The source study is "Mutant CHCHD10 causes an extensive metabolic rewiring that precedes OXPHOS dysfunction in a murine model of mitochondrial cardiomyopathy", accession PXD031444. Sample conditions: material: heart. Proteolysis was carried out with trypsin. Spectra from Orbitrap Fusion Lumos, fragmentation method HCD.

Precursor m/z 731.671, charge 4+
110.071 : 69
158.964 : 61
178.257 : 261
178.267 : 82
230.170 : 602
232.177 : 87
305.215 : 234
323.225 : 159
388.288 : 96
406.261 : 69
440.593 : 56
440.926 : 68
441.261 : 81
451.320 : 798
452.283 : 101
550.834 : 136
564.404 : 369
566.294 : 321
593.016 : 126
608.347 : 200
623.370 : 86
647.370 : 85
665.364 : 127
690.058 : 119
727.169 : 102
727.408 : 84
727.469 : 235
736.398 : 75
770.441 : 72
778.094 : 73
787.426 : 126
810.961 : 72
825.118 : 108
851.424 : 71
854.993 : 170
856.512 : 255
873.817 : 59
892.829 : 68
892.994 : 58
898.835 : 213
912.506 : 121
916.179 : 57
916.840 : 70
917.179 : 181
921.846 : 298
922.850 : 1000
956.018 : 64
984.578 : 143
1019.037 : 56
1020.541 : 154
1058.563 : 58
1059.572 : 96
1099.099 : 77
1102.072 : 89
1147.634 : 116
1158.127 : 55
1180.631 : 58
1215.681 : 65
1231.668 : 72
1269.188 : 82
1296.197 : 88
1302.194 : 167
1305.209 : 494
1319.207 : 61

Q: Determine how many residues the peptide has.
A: Peptide length = 13 residues.

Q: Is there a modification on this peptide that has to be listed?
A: Yes, report a TMTpro tag on the N-terminus, a TMTpro tag on K3, a TMTpro tag on K6 and a TMTpro tag on K13.

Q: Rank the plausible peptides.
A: [TMTpro]-FTK[TMTpro]DDK[TMTpro]EYQEYLK[TMTpro]
Reliability: 99%

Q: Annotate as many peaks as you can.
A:
- intact tag, 305.22
- y(1), 451.32
- b(1), 452.28
- b(4)^2, 550.83
- y(2), 564.40
- b(7)^3, 593.02
- b(5)^2, 608.35
- b(8)^3, 647.37
- b(9)^3, 690.06
- precursor-18^4, 727.17
- precursor-17^4, 727.41
- y(3), 727.47
- b(11)^3, 787.43
- b(12)^3, 825.12
- y(8)^2, 854.99
- y(4), 856.51
- y(9)^2, 912.51
- y(5), 984.58
- b(10)^2, 1099.10
- y(6), 1147.63
- b(11)^2, 1180.63
- b(5), 1215.68

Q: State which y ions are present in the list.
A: y1, y2, y3, y4, y5, y6, y8 and y9.

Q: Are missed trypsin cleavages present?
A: 2 in total, after K3 and K6.

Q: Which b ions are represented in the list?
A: b1, b4, b5, b7, b8, b9, b10, b11 and b12.